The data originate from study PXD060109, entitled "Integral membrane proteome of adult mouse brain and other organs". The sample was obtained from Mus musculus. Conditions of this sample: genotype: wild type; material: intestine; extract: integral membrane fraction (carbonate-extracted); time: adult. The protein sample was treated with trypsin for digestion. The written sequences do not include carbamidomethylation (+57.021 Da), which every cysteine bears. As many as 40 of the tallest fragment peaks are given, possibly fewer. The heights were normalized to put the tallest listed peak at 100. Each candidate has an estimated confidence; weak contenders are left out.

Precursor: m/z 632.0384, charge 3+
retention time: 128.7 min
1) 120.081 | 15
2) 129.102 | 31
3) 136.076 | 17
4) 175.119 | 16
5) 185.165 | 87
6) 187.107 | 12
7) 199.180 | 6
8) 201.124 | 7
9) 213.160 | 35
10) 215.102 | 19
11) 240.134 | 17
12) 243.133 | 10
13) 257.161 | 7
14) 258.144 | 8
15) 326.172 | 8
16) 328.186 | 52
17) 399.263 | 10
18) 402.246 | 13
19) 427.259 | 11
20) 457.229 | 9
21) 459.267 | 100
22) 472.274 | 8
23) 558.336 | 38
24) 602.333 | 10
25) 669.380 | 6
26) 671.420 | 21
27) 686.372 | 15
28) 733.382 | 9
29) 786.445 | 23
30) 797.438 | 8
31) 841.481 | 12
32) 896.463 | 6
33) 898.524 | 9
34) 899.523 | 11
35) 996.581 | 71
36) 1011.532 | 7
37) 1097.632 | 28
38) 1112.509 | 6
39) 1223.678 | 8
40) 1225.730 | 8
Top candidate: LVDVLEKTPLDLVGGAVR
Probability correct: 99%
Formula: C85H148N22O26; Precursor mass error: -0.1 ppm; Cleavages seen: 13 of 17; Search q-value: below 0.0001; Protein: Beta-1,4 N-acetylgalactosaminyltransferase 1 (B4galnt1, Q09200); Position in protein: 370-387; Observed mass: 1893.093 Da; Order not fixed by the main ion series: L1-V2, L5-E6, G15-V17
What each peak is: 175.12 y1 | 402.25 y4 | 459.27 y5 | 558.34 y6 | 671.42 y7 | 786.45 y8 | 899.52 y9 | 996.58 y10 | 1097.63 y11 | 1225.73 y12 | 841.48 y16^2+ | 213.16 b2 | 328.19 b3 | 427.26 b4 | 669.38 b6 | 898.52 b8 | 1223.68 b11 | 257.16 y2-NH3 | 185.17 a2 | 399.26 a4 | 187.11 internal VD-CO | 215.10 internal VD | 240.13 internal EK-H2O | 243.13 internal LE | 258.14 internal EK | 326.17 internal PLD | 457.23 internal DVLE | 472.27 internal LEKT